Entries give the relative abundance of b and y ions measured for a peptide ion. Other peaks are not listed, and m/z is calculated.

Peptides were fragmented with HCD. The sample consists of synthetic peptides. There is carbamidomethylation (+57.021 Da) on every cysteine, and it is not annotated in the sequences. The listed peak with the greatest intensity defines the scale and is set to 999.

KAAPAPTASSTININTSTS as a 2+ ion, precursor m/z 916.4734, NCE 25
[
* 200.139 [81] b2
* 207.098 [135] y2
* 271.176 [189] b3
* 294.130 [108] y3
* 395.177 [108] y4
* 439.266 [459] b5
* 509.220 [270] y5
* 548.803 [54] b12^2+
* 605.825 [297] b13^2+
* 622.304 [81] y6
* 637.367 [54] b7
* 662.367 [432] b14^2+
* 708.404 [135] b8
* 719.388 [216] b15^2+
* 736.347 [108] y7
* 769.912 [999] b16^2+
* 795.436 [270] b9
* 813.428 [135] b17^2+
* 849.431 [27] y8
* 863.952 [135] b18^2+
* 882.468 [108] b10
* 983.516 [135] b11
* 1096.600 [486] b12
* 1210.643 [243] b13
* 1323.727 [459] b14
* 1393.681 [81] y14
* 1437.770 [81] b15
]

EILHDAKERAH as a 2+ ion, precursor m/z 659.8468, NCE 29
[
* 156.077 [210] y1
* 227.114 [60] y2
* 243.134 [280] b2
* 356.218 [30] b3
* 383.215 [100] y3
* 413.712 [130] y7^2+
* 482.241 [999] y8^2+
* 493.277 [150] b4
* 512.258 [130] y4
* 538.783 [799] y9^2+
* 546.793 [50] b9^2+
* 582.312 [350] b10^2+
* 595.325 [150] y10^2+
* 608.304 [180] b5
* 640.353 [160] y5
* 679.341 [70] b6
* 711.390 [420] y6
* 807.436 [20] b7
* 826.417 [629] y7
* 936.479 [20] b8
* 963.476 [310] y8
* 1076.560 [110] y9
* 1092.580 [40] b9
* 1163.617 [80] b10
]

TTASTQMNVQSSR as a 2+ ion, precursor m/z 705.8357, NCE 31
[
* 175.119 [130] y1
* 203.103 [390] b2
* 262.151 [170] y2
* 274.140 [140] b3
* 349.183 [380] y3
* 361.172 [70] b4
* 477.242 [440] y4
* 576.310 [300] y5
* 590.278 [60] b6
* 690.353 [599] y6
* 821.393 [999] y7
* 934.430 [40] b9
* 949.452 [809] y8
* 1050.500 [639] y9
* 1137.532 [889] y10
* 1208.569 [599] y11
]

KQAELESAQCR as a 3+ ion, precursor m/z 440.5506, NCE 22
[
* 175.119 [70] y1
* 232.108 [110] y3^2+
* 267.626 [190] y4^2+
* 285.666 [30] b5^2+
* 311.142 [350] y5^2+
* 328.198 [40] b3
* 335.150 [270] y2
* 350.187 [110] b6^2+
* 393.703 [90] b7^2+
* 457.241 [400] b4
* 463.208 [999] y3
* 534.245 [400] y4
* 570.325 [749] b5
* 621.277 [999] y5
* 699.367 [470] b6
* 750.320 [80] y6
* 786.399 [190] b7
* 857.436 [40] b8
]

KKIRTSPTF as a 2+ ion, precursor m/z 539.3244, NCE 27
[
* 166.086 [166] y1
* 364.187 [166] y3
* 456.785 [999] b8^2+
* 475.277 [333] y8^2+
* 714.462 [166] b6
* 821.452 [666] y7
* 949.547 [666] y8
]

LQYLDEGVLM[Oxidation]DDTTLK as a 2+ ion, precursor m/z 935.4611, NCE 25
[
* 147.113 [79] y1
* 242.150 [999] b2
* 260.197 [53] y2
* 361.245 [79] y3
* 405.213 [697] b3
* 462.292 [79] y4
* 518.297 [145] b4
* 577.319 [79] y5
* 633.324 [171] b5
* 676.816 [39] y12^2+
* 692.346 [197] y6
* 733.358 [39] y13^2+
* 762.367 [145] b6
* 814.890 [473] y14^2+
* 819.388 [79] b7
* 839.382 [368] y7
* 878.919 [79] y15^2+
* 918.457 [237] b8
* 952.466 [815] y8
* 1031.541 [79] b9
* 1051.534 [171] y9
* 1108.555 [736] y10
* 1178.576 [39] b10
* 1237.598 [381] y11
* 1352.625 [841] y12
* 1465.709 [473] y13
* 1628.772 [697] y14
]

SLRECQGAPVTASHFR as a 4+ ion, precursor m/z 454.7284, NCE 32
[
* 175.119 [122] y1
* 201.123 [85] b2
* 230.127 [24] y3^2+
* 273.643 [37] y4^2+
* 305.500 [195] y8^3+
* 309.161 [37] y5^2+
* 322.187 [73] y2
* 323.652 [24] b5^2+
* 357.224 [49] b3
* 359.685 [146] y6^2+
* 387.682 [37] b6^2+
* 409.219 [73] y7^2+
* 416.193 [73] b7^2+
* 451.711 [24] b8^2+
* 457.746 [451] y8^2+
* 459.246 [73] y3
* 486.267 [49] b4
* 493.264 [24] y9^2+
* 546.278 [219] y4
* 600.296 [24] b11^2+
* 617.315 [268] y5
* 646.298 [85] b5
* 718.363 [999] y6
* 774.356 [24] b6
* 817.432 [231] y7
* 831.378 [183] b7
* 902.415 [61] b8
* 914.484 [85] y8
]

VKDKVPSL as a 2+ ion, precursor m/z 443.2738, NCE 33
[
* 132.102 [170] y1
* 219.134 [170] y2
* 228.171 [80] b2
* 316.187 [999] y3
* 334.211 [40] b6^2+
* 343.198 [390] b3
* 377.727 [50] b7^2+
* 393.740 [440] y7^2+
* 415.255 [90] y4
* 471.293 [320] b4
* 543.350 [40] y5
* 570.361 [180] b5
* 658.377 [340] y6
* 667.414 [20] b6
* 754.446 [40] b7
* 786.472 [180] y7
]

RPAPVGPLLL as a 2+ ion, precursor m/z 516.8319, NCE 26
[
* 132.102 [90] y1
* 245.186 [200] y2
* 254.161 [20] b2
* 289.674 [10] b6^2+
* 325.198 [20] b3
* 338.200 [340] b7^2+
* 394.742 [250] b8^2+
* 451.285 [220] b9^2+
* 455.323 [20] y4
* 512.344 [30] y5
* 521.319 [70] b5
* 578.341 [230] b6
* 708.465 [10] y7
* 779.503 [10] y8
* 788.478 [999] b8
* 901.562 [210] b9
]

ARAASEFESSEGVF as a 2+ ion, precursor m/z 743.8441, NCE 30
[
* 166.086 [320] y1
* 228.146 [10] b2
* 265.155 [100] y2
* 299.183 [10] b3
* 322.176 [30] y3
* 367.185 [30] b7^2+
* 370.220 [50] b4
* 431.706 [120] b8^2+
* 451.219 [10] y4
* 457.252 [30] b5
* 475.222 [70] b9^2+
* 518.738 [20] b10^2+
* 538.251 [30] y5
* 583.260 [30] b11^2+
* 586.294 [190] b6
* 611.770 [100] b12^2+
* 625.283 [20] y6
* 661.305 [20] b13^2+
* 733.363 [160] b7
* 862.405 [390] b8
* 949.437 [230] b9
* 1036.469 [130] b10
* 1165.512 [270] b11
* 1222.533 [999] b12
* 1321.602 [110] b13
]